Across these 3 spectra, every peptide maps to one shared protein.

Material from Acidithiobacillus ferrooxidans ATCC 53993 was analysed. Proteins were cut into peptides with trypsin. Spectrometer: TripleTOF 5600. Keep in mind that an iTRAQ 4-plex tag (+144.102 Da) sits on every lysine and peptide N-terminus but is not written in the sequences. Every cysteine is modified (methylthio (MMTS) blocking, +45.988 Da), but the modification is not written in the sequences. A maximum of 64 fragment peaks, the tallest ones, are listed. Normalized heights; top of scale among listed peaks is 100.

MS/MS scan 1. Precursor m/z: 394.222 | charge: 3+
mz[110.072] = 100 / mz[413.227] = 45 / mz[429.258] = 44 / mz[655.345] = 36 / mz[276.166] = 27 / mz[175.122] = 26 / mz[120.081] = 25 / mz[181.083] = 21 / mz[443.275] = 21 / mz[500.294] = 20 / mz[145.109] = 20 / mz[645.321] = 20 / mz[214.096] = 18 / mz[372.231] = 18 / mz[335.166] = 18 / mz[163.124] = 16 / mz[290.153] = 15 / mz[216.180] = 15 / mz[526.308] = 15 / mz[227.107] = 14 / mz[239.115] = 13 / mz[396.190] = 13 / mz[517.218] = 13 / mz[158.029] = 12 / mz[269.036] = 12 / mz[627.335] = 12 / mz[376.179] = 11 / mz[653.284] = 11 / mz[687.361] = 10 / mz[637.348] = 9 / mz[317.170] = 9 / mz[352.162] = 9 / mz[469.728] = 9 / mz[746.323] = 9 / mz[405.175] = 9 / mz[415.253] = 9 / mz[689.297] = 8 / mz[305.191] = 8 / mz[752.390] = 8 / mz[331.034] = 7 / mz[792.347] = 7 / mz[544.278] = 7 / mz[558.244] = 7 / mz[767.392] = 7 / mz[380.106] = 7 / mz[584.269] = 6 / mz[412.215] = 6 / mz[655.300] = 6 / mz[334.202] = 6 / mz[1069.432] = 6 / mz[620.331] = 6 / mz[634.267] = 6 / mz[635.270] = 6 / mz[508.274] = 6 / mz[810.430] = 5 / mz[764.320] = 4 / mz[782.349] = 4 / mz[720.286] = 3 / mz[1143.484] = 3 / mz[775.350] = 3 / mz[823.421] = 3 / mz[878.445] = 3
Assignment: VQGPEIHTR
Confidence: firm, 99%
Explained peaks:
mz[110.072] = 100 = imm H / mz[413.227] = 45 = y3 / mz[429.258] = 44 = b3 / mz[655.345] = 36 = b5 / mz[276.166] = 27 = y2 / mz[175.122] = 26 = y1 / mz[120.081] = 25 = ? / mz[181.083] = 21 = ? / mz[443.275] = 21 = ? / mz[500.294] = 20 = ? / mz[145.109] = 20 = whole tag / mz[645.321] = 20 = ? / mz[214.096] = 18 = ? / mz[372.231] = 18 = b2 / mz[335.166] = 18 = ? / mz[163.124] = 16 = ? / mz[290.153] = 15 = ? / mz[216.180] = 15 = a1 / mz[526.308] = 15 = b4 / mz[227.107] = 14 = ? / mz[239.115] = 13 = ? / mz[396.190] = 13 = ? / mz[517.218] = 13 = ? / mz[158.029] = 12 = ? / mz[269.036] = 12 = ? / mz[627.335] = 12 = ? / mz[376.179] = 11 = ? / mz[653.284] = 11 = ? / mz[687.361] = 10 = ? / mz[637.348] = 9 = b5-H2O / mz[317.170] = 9 = ? / mz[352.162] = 9 = ? / mz[469.728] = 9 = ? / mz[746.323] = 9 = ? / mz[405.175] = 9 = ? / mz[415.253] = 9 = ? / mz[689.297] = 8 = ? / mz[305.191] = 8 = ? / mz[752.390] = 8 = ? / mz[331.034] = 7 = ? / mz[792.347] = 7 = ? / mz[544.278] = 7 = ? / mz[558.244] = 7 = ? / mz[767.392] = 7 = ? / mz[380.106] = 7 = ? / mz[584.269] = 6 = ? / mz[412.215] = 6 = ? / mz[655.300] = 6 = ? / mz[334.202] = 6 = ? / mz[1069.432] = 6 = ? / mz[620.331] = 6 = ? / mz[634.267] = 6 = ? / mz[635.270] = 6 = ? / mz[508.274] = 6 = ? / mz[810.430] = 5 = ? / mz[764.320] = 4 = ? / mz[782.349] = 4 = ? / mz[720.286] = 3 = ? / mz[1143.484] = 3 = ? / mz[775.350] = 3 = ? / mz[823.421] = 3 = ? / mz[878.445] = 3 = ?

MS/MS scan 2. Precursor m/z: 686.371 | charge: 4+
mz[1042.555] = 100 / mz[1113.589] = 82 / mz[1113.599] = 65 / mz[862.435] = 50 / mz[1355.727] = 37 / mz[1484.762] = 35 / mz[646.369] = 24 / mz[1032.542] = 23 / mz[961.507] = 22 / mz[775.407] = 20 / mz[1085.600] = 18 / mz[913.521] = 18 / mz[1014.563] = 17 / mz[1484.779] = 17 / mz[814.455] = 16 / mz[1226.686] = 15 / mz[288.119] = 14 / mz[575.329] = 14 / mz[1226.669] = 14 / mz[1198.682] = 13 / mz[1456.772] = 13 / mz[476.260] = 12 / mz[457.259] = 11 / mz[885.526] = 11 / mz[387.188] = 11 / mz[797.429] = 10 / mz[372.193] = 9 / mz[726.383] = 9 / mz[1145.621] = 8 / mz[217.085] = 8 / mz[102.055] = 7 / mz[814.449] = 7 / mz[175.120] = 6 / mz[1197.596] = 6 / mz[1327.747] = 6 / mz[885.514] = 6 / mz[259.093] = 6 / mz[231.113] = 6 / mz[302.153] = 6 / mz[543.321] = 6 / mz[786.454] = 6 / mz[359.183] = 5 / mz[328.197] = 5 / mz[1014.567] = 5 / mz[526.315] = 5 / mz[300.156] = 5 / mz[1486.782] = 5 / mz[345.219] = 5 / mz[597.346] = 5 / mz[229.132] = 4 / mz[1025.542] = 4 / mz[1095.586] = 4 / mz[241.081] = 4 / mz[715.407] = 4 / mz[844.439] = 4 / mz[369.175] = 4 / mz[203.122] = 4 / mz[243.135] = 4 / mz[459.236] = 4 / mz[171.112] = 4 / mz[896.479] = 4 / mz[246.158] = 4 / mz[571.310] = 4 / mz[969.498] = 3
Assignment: IERAEAVEAIEEILAVSEAVMVAR
Confidence: firm, 99%
Explained peaks:
mz[1042.555] = 100 = b8 / mz[1113.589] = 82 = ? / mz[1113.599] = 65 = b9 / mz[862.435] = 50 = y8 / mz[1355.727] = 37 = b11 / mz[1484.762] = 35 = ? / mz[646.369] = 24 = y6 / mz[1032.542] = 23 = y10 / mz[961.507] = 22 = y9 / mz[775.407] = 20 = y7 / mz[1085.600] = 18 = a9 / mz[913.521] = 18 = b7 / mz[1014.563] = 17 = a8 / mz[1484.779] = 17 = b12 / mz[814.455] = 16 = b6 / mz[1226.686] = 15 = b10 / mz[288.119] = 14 = int. SEA / mz[575.329] = 14 = y5 / mz[1226.669] = 14 = ? / mz[1198.682] = 13 = a10 / mz[1456.772] = 13 = a12 / mz[476.260] = 12 = y4 / mz[457.259] = 11 = b7(2+) / mz[885.526] = 11 = a7 / mz[387.188] = 11 = int. AVSE / mz[797.429] = 10 = b6-NH3 / mz[372.193] = 9 = ? / mz[726.383] = 9 = b5-NH3 / mz[1145.621] = 8 = y11 / mz[217.085] = 8 = ? / mz[102.055] = 7 = imm E / mz[814.449] = 7 = ? / mz[175.120] = 6 = y1 / mz[1197.596] = 6 = ? / mz[1327.747] = 6 = ? / mz[885.514] = 6 = ? / mz[259.093] = 6 = int. EE / mz[231.113] = 6 = int. VM / mz[302.153] = 6 = int. AVM / mz[543.321] = 6 = ? / mz[786.454] = 6 = a6 / mz[359.183] = 5 = ? / mz[328.197] = 5 = y3-NH3 / mz[1014.567] = 5 = ? / mz[526.315] = 5 = b3-NH3 / mz[300.156] = 5 = ? / mz[1486.782] = 5 = ? / mz[345.219] = 5 = y3 / mz[597.346] = 5 = b4-NH3 / mz[229.132] = 4 = y2-NH3 / mz[1025.542] = 4 = b8-NH3 / mz[1095.586] = 4 = b9-H2O / mz[241.081] = 4 = int. EE-H2O / mz[715.407] = 4 = ? / mz[844.439] = 4 = y8-H2O / mz[369.175] = 4 = ? / mz[203.122] = 4 = int. VM-CO / mz[243.135] = 4 = ? / mz[459.236] = 4 = y4-NH3 / mz[171.112] = 4 = int. AV / mz[896.479] = 4 = b7-NH3 / mz[246.158] = 4 = y2 / mz[571.310] = 4 = ? / mz[969.498] = 3 = ?

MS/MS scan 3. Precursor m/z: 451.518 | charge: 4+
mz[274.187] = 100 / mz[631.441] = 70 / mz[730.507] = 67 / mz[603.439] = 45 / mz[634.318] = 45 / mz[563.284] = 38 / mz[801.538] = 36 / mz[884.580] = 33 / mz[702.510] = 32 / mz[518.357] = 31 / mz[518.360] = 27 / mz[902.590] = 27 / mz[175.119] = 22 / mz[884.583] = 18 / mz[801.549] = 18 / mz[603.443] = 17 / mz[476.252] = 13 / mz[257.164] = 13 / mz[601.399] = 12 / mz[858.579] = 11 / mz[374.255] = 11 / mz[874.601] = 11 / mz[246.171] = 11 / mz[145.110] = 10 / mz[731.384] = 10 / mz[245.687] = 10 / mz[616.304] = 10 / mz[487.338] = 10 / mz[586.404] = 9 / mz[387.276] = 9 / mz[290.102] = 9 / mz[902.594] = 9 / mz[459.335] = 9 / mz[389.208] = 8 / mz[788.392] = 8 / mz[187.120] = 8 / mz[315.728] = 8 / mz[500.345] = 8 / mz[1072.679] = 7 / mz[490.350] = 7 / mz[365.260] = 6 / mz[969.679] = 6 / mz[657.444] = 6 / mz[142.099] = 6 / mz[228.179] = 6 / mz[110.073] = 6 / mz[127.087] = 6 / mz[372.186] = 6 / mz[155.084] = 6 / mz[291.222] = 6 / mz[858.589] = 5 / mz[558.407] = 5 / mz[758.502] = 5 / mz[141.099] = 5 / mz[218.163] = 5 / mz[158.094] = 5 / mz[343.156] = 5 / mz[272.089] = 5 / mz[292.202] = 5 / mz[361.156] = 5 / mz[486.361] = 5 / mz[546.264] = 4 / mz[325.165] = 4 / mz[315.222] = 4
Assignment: TKIVATLGPASSDVR
Confidence: firm, 99%
Explained peaks:
mz[274.187] = 100 = y2 / mz[631.441] = 70 = b3 / mz[730.507] = 67 = b4 / mz[603.439] = 45 = ? / mz[634.318] = 45 = y6 / mz[563.284] = 38 = y5 / mz[801.538] = 36 = ? / mz[884.580] = 33 = b6-H2O / mz[702.510] = 32 = a4 / mz[518.357] = 31 = b2 / mz[518.360] = 27 = ? / mz[902.590] = 27 = b6 / mz[175.119] = 22 = y1 / mz[884.583] = 18 = ? / mz[801.549] = 18 = b5 / mz[603.443] = 17 = a3 / mz[476.252] = 13 = y4 / mz[257.164] = 13 = y2-NH3 / mz[601.399] = 12 = ? / mz[858.579] = 11 = ? / mz[374.255] = 11 = ? / mz[874.601] = 11 = a6 / mz[246.171] = 11 = ? / mz[145.110] = 10 = whole tag / mz[731.384] = 10 = ? / mz[245.687] = 10 = ? / mz[616.304] = 10 = y6-H2O / mz[487.338] = 10 = ? / mz[586.404] = 9 = ? / mz[387.276] = 9 = ? / mz[290.102] = 9 = int. SSD / mz[902.594] = 9 = ? / mz[459.335] = 9 = ? / mz[389.208] = 8 = y3 / mz[788.392] = 8 = y8 / mz[187.120] = 8 = ? / mz[315.728] = 8 = ? / mz[500.345] = 8 = b2-H2O / mz[1072.679] = 7 = b8 / mz[490.350] = 7 = a2 / mz[365.260] = 6 = ? / mz[969.679] = 6 = ? / mz[657.444] = 6 = ? / mz[142.099] = 6 = ? / mz[228.179] = 6 = ? / mz[110.073] = 6 = ? / mz[127.087] = 6 = int. GP-CO / mz[372.186] = 6 = y3-NH3 / mz[155.084] = 6 = int. GP / mz[291.222] = 6 = ? / mz[858.589] = 5 = ? / mz[558.407] = 5 = ? / mz[758.502] = 5 = ? / mz[141.099] = 5 = ? / mz[218.163] = 5 = a1 / mz[158.094] = 5 = y1-NH3 / mz[343.156] = 5 = ? / mz[272.089] = 5 = int. SSD-H2O / mz[292.202] = 5 = ? / mz[361.156] = 5 = ? / mz[486.361] = 5 = ? / mz[546.264] = 4 = ? / mz[325.165] = 4 = ? / mz[315.222] = 4 = ?

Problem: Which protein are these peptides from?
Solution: Pyruvate kinase (pyk, A0A2W1K120).

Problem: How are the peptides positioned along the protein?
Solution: TKIVATLGPASSDVR (5-19), VQGPEIHTR (136-144), IERAEAVEAIEEILAVSEAVMVAR (219-242).

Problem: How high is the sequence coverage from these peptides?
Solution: 10% of the protein: 48 of 479 residues.